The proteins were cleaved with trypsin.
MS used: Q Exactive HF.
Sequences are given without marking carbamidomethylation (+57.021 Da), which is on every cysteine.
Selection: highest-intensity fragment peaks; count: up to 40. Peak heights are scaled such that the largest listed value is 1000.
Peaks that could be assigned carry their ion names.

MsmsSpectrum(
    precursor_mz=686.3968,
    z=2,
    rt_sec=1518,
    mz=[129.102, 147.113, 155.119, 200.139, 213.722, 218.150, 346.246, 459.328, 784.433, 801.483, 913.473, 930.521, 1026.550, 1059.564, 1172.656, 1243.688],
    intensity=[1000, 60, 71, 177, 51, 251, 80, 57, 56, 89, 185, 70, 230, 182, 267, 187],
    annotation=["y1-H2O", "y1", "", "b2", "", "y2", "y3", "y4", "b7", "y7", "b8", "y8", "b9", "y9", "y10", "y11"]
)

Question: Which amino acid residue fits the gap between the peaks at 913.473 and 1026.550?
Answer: Gap of 113.077 observed, consistent with residue mass 113.084 for leucine or isoleucine (L/I).

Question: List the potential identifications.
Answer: KALEENVELKAK 99%

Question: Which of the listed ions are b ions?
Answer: b2, b7, b8 and b9.